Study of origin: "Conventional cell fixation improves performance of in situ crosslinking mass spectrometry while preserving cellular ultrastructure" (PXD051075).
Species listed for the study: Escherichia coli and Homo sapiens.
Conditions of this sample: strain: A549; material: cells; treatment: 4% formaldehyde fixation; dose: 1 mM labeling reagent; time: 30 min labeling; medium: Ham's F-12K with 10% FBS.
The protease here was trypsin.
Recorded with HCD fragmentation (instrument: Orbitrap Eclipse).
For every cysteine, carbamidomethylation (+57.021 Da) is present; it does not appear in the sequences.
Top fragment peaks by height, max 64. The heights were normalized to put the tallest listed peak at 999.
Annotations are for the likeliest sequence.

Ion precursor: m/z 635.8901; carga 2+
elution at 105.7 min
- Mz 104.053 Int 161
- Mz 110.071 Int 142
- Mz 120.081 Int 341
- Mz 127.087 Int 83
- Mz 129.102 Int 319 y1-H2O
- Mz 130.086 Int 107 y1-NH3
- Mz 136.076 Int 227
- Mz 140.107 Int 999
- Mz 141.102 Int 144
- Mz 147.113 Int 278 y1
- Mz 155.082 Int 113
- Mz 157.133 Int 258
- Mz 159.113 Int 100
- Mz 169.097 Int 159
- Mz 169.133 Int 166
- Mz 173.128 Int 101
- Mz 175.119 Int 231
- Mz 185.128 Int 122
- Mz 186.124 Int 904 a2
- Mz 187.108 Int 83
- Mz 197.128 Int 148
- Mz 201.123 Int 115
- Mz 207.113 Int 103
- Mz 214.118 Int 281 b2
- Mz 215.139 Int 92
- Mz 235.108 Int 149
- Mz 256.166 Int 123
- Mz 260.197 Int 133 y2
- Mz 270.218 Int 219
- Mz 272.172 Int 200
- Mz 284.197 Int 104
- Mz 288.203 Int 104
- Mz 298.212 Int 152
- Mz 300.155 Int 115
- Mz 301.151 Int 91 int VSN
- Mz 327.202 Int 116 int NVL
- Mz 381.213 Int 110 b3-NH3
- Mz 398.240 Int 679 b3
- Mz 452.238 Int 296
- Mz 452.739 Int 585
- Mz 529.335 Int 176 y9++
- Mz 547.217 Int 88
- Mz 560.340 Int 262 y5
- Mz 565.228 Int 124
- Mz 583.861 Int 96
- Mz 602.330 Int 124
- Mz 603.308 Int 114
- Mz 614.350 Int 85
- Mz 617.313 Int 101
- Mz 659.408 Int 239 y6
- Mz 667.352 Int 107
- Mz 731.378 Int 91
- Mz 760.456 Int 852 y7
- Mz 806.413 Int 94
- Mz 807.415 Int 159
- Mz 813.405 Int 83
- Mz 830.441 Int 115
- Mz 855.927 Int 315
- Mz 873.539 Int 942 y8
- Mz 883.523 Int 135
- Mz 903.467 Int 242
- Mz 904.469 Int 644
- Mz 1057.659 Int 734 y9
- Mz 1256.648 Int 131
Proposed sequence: NVK(+56.03)LTVSNVLK
Estimated confidence: highly likely
Modifications: propionylation on K3 | Elemental formula: C57H103N15O17 | Calculated monoisotopic mass: 1269.7656 Da | Precursor mass error: +0.0 ppm | Species: Homo sapiens | Neutral mass: 1269.766 Da | Residues whose order the peaks leave open: N1-V2, S7-V9